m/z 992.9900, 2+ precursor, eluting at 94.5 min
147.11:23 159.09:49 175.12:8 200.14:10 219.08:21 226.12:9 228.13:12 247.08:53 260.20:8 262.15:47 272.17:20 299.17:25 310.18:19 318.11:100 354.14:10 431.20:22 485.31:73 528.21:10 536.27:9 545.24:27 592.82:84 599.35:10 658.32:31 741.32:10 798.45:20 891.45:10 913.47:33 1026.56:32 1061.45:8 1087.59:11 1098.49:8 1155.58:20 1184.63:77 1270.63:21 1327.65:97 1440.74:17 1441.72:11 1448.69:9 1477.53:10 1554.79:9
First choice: DMALNIGN[+0.9840]EIDAQNPQIK (99%)
Elemental formula: C83H137N23O31S
Precursor mass error: +4.2 ppm
Backbone bonds with an ion: 13 of 17
Protein: Synaptosomal-associated protein 23 (SNAP23, O00161)
Protein positions: 168-185
Species: Homo sapiens
Observed mass: 1983.965 Da
Assigned peaks: 318.11 = b3, 1327.65 = y12, 485.31 = y4, 247.08 = b2, 913.47 = y8, 1026.56 = y9, 658.32 = b6, 545.24 = b5, 299.17 = internal ALN, 147.11 = y1, 431.20 = b4, 1270.63 = y11, 219.08 = a2, 798.45 = y7, 1440.74 = y13, 228.13 = internal LN, 599.35 = y5, 200.14 = internal LN-CO, 528.21 = b5-NH3, 226.12 = internal PQ, 1554.79 = y14, 260.20 = y2

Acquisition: Species of origin: Homo sapiens. Sample details: material: erythroid cells differentiated from umbilical cord blood; fraction: SCX fraction 2; method: label-free, Q Exactive. Peptides were generated by digestion with trypsin. Precursors were fragmented using HCD.